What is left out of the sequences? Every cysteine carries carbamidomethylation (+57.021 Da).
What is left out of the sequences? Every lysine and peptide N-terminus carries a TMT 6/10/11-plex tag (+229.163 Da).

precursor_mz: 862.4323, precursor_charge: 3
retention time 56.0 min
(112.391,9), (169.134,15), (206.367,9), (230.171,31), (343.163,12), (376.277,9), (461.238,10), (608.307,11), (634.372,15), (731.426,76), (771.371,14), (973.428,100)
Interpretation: ACFYSDPVETVQDIPNGSK 90%
Molecular formula: C108[13C]8H179N25[15N]2O37S
Calculated monoisotopic mass: 2584.2885 Da
Precursor mass error: -5.2 ppm
Backbone bonds with an ion: 7 of 18
Observed mass: 2584.275 Da
Annotated peaks: 230.17 (whole tag), 343.16 (int. VQD), 376.28 (y1), 461.24 (b2), 608.31 (b3), 634.37 (y4), 731.43 (y5), 771.37 (b4), 973.43 (b6)

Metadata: The sample originates from Danio rerio. The sample: material: liver; time: 21 days exposure. The proteins had been digested by trypsin. For these measurements the instrument was Q Exactive.